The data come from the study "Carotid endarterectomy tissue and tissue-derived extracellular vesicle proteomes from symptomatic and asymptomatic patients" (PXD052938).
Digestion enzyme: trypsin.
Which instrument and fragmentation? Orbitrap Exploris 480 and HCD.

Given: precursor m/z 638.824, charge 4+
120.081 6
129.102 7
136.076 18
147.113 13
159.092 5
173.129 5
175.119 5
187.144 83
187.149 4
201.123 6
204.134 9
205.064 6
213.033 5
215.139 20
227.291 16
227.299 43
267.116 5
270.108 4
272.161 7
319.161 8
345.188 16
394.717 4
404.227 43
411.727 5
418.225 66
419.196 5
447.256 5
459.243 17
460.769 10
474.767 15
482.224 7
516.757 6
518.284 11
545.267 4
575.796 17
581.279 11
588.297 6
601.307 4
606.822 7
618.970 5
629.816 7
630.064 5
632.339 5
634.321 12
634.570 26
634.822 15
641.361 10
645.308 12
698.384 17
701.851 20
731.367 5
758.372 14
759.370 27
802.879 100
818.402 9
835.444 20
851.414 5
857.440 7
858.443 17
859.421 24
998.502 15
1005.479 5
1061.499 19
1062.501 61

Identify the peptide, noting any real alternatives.
IRELEGHISDLQEDLDSERAAR, probability 99%

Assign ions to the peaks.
{"173.129": "int. IS-CO", "175.119": "y1", "201.123": "int. IS", "345.188": "y6^2+", "418.225": "b7^2+", "459.243": "y8^2+", "474.767": "b8^2+", "516.757": "y9^2+", "518.284": "b9^2+", "575.796": "b10^2+", "581.279": "y10^2+", "618.970": "y16^3+", "632.339": "b11^2+", "634.321": "parent-H2O^4+", "634.570": "parent-NH3^4+", "634.822": "parent-NH3^4+ M+1", "641.361": "b5", "645.308": "y11^2+", "698.384": "b6", "701.851": "y12^2+", "759.370": "y13^2+", "802.879": "y14^2+", "818.402": "b14^2+", "835.444": "b7", "859.421": "y15^2+"}
Probable co-eluting peptide: TLGM[+15.9949]VYIYDGK (2+), giving y1 147.113, y2 204.134, b2 215.139, b3 272.161, y3 319.161, b4 419.196, y4 482.224, y6 758.372, y7 857.440, y9 1061.499